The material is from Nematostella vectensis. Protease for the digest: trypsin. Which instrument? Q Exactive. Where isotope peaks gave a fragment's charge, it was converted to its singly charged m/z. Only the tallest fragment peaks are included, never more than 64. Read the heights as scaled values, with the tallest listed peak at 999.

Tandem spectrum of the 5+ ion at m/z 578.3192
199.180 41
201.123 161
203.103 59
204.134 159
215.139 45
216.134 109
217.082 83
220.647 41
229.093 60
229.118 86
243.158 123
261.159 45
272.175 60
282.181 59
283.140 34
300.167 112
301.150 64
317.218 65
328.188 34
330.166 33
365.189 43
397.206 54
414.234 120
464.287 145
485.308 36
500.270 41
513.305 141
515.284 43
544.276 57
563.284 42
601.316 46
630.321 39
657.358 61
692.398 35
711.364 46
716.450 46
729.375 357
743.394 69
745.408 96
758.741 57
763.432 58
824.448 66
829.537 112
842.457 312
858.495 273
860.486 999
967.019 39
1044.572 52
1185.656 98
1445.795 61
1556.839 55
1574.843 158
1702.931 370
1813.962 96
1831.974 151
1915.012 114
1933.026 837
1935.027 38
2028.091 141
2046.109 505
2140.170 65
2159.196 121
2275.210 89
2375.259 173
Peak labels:
| m/z | ion |
|---|---|
| 201.12 | internal VT |
| 204.13 | y2 |
| 215.14 | internal LT |
| 216.13 | internal SK |
| 217.08 | internal TD |
| 229.12 | internal DL |
| 261.16 | internal FL |
| 282.18 | internal PAL |
| 283.14 | b3-H2O |
| 301.15 | b3 |
| 317.22 | y3 |
| 328.19 | internal DLV |
| 330.17 | internal TDL |
| 365.19 | b7++ |
| 397.21 | b4-NH3 |
| 414.23 | b4 |
| 464.29 | y4 |
| 485.31 | a5 |
| 500.27 | internal EKEL |
| 513.31 | b5 |
| 544.28 | internal PALDF |
| 657.36 | internal PALDFL |
| 692.40 | y6 |
| 711.36 | b7-H2O |
| 729.38 | b7 |
| 758.74 | y20+++ |
| 763.43 | y7 |
| 824.45 | b8-H2O |
| 842.46 | b8 |
| 860.49 | y8 |
| 967.02 | y17++ |
| 1445.80 | y13 |
| 1556.84 | y14-H2O |
| 1574.84 | y14 |
| 1702.93 | y15 |
| 1813.96 | y16-H2O |
| 1831.97 | y16 |
| 1915.01 | y17-H2O |
| 1933.03 | y17 |
| 2028.09 | b18 |
| 2046.11 | y18 |
| 2159.20 | y19 |
| 2375.26 | y21 |
Rank 1: GKDLVTDLLTEKELEQSKPALDFLGK (99%)
PTMs: none; Molecular formula: C129H215N31O43; Monoisotopic mass: 2886.5590 Da; Error: +0.2 ppm; Backbone bonds with an ion: 17 of 25; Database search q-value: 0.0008; From protein: K Homology domain-containing protein (NEMVEDRAFT_v1g244532, A7SDL7); Position in protein: 309-334; Organism: Nematostella vectensis; Observed mass: 2886.560 Da; Residues whose order the peaks leave open: G1-D3, L14-K18, L21-D22, G25-K26